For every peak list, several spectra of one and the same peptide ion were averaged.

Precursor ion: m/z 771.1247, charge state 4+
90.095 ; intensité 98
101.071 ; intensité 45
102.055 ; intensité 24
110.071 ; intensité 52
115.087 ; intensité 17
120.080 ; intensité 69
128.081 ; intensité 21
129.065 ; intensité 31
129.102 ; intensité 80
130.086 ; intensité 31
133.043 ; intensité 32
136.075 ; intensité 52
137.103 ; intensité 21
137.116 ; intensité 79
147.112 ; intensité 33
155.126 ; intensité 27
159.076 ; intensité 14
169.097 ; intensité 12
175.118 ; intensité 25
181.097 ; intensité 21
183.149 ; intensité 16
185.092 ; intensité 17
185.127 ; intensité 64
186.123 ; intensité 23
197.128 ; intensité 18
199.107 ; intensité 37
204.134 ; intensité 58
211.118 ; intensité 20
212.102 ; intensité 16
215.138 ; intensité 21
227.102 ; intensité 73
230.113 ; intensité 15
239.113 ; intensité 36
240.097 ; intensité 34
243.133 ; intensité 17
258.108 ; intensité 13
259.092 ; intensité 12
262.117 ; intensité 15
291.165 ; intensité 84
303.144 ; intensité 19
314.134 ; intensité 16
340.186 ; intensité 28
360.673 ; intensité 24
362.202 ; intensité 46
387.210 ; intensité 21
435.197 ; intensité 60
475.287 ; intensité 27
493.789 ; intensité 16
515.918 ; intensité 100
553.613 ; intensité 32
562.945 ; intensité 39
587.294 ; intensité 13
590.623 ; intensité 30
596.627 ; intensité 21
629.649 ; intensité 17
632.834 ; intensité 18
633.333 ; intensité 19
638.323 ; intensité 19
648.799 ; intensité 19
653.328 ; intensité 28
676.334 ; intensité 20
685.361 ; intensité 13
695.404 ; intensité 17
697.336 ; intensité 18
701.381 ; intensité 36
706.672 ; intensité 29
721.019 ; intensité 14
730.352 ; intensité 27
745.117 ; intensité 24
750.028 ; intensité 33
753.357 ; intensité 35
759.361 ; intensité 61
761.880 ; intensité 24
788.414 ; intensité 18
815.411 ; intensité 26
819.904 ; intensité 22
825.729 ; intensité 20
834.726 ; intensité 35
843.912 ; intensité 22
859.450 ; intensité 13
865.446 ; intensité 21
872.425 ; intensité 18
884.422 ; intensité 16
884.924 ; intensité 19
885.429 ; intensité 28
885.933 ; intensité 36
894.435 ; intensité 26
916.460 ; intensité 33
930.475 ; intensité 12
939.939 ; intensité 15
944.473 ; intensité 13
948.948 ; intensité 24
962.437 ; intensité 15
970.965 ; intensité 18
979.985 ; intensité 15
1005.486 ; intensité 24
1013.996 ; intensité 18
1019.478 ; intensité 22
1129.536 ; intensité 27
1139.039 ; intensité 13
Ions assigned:
101.071  Q immonium
102.055  E immonium
129.102  y1-H2O
130.086  y1-NH3
136.075  Y immonium
147.112  y1
186.123  y2-H2O
204.134  y2
291.165  y3
303.144  b2-NH3
340.186  internal PEL
360.673  b5++
362.202  y4
435.197  b3
475.287  y5
648.799  b10++
701.381  y7
730.352  y26++++
884.924  y17-NH3++
885.429  y17-NH3++ isotope
885.933  y17-NH3++ 2nd isotope
962.437  b7-H2O
1019.478  y10
Putative peptide: YRDERYPTQSPM(+57.02)PLTVACAS(+57.02)PELASGK
Estimated confidence: very likely
Mods: carbamidomethylation on M12 and carbamidomethylation on S20 | Chemical formula: C132H209N37O44S2 | Calculated mass: 3080.4696 Da | Matched intensity: 29% | Cleavages seen: 11 of 26 | Residues whose order the peaks leave open: R2-D3, E4-R5, Y6-S10, P11-A17, C18-S20, P21-E22

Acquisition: Biological source: Escherichia coli. For these spectra the fragmentation method was HCD.